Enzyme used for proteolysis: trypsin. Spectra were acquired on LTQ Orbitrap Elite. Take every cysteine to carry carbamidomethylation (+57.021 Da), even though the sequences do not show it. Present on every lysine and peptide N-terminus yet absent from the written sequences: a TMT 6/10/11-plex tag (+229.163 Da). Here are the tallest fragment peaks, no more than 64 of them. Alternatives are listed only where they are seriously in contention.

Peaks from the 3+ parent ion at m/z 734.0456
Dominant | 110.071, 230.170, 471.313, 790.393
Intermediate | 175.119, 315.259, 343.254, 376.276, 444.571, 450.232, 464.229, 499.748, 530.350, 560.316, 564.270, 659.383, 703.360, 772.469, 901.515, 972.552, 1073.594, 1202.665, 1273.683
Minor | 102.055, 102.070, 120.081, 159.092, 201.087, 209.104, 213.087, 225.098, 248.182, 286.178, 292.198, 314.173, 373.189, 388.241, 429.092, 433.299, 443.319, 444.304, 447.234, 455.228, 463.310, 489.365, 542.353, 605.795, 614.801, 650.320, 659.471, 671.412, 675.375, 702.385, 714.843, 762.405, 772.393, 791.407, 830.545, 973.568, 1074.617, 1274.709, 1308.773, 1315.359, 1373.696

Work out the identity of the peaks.
175.119: y1 +R
447.234: y4 +SQG
560.316: y5 +L
659.383: y6 +V
772.469: y7 +L
901.515: y8 +E
972.552: y9 +A
1073.594: y10 +T
1273.683: y12 +AE
388.241: b2 +GT
703.360: b4 +WE
790.393: b5 +S
464.229: b6 2+ +H
499.748: b7 2+ +A
564.270: b8 2+ +E
614.801: b9 2+ +T
650.320: b10 2+ +A
714.843: b11 2+ +E
772.393: b5-H2O
455.228: b6-H2O 2+
605.795: b9-H2O 2+
762.405: a5
201.087: AE internal
209.104: HA internal
225.098: SH internal
314.173: AEL internal
102.055: imm E
110.071: imm H
159.092: imm W
230.170: cleaved tag

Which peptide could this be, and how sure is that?
GTWESHAETAELVLSQGR, 99%

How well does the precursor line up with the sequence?
The mass error is +1.2 ppm, as the calculated m/z is 734.0447.

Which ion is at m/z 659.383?
The m/z 659.383 peak is y6, meaning the last 6 residues (VLSQGR), charge 1+.

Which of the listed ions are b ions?
b2, b4, b5, b6, b7, b8, b9, b10 and b11.